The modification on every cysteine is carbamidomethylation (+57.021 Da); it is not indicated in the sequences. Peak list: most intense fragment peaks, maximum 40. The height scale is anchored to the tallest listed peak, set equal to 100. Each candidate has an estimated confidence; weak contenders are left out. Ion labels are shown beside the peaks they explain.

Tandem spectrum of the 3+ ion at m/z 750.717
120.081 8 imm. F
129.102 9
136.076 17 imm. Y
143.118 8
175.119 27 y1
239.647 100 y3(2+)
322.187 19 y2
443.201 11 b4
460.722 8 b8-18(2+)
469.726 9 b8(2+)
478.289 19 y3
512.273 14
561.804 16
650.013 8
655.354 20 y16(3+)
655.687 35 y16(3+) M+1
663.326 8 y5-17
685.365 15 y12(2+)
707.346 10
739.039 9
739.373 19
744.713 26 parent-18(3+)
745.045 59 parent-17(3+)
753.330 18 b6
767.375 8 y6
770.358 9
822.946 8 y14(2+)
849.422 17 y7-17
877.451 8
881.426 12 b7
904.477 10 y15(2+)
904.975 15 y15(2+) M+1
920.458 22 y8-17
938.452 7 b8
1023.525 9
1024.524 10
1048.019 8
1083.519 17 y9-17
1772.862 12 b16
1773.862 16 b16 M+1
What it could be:
- NGDRYFKGIVYAVSSDRFR 0.99
Chemical formula: C101H152N30O29; Theoretical neutral mass: 2249.1341 Da; Backbone bonds with an ion: 10 of 18; Source protein: Neuronal migration protein doublecortin (DCX, O43602); Species: Homo sapiens; Stretches of unproven order: N1-D3, I9-V13, S14-D16

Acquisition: The sample was taken from Homo sapiens. Proteins were digested with trypsin. Fragmentation: HCD.